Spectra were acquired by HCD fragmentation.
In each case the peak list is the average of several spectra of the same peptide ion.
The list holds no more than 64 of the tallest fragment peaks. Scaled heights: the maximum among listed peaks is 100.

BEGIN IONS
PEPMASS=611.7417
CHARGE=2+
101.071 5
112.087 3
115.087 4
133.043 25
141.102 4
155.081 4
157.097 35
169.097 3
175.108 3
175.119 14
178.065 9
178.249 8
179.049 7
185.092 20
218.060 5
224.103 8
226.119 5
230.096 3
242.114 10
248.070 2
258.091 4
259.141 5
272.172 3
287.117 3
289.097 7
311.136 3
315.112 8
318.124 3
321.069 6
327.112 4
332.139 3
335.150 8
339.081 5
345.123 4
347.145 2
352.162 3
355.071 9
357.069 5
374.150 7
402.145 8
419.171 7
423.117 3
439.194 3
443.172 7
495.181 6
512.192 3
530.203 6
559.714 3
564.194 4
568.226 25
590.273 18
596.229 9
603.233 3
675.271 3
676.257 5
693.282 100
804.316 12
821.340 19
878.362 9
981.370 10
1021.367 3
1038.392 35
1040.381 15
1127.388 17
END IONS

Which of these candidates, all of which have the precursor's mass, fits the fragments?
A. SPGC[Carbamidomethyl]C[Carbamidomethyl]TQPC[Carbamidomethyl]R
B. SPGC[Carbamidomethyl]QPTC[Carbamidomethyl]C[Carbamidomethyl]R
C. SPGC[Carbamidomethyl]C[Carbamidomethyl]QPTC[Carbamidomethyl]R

Final answer: B, SPGC[Carbamidomethyl]QPTC[Carbamidomethyl]C[Carbamidomethyl]R. Matched b and y ions: 9 for A, 14 for B and 9 for C.

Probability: 99%
Peak identities: immonium Q 101.071, immonium R-NH3 112.087, immonium C(cam) 133.043, int PG 155.081, a2+ 157.097, y1+ 175.119, b2+ 185.092, int GC[Carbamidomethyl] 218.060, b3-H2O+ 224.103, int QP 226.119, b3+ 242.114, int C[Carbamidomethyl]Q 289.097, int PGC[Carbamidomethyl] 315.112, y2-NH3+ 318.124, int C[Carbamidomethyl]C[Carbamidomethyl] 321.069, y2+ 335.150, y5++ 347.145, a4+ 374.150, b4+ 402.145, int PGC[Carbamidomethyl]Q 443.172, y3+ 495.181, b5-H2O+ 512.192, b5+ 530.203, y9-NH3++ 559.714, y9++ 568.226, y4+ 596.229, p-NH3++ 603.233, y5-H2O+ 675.271, y5-NH3+ 676.257, y5+ 693.282, y6-NH3+ 804.316, y6+ 821.340, y7+ 981.370, y8-NH3+ 1021.367, y8+ 1038.392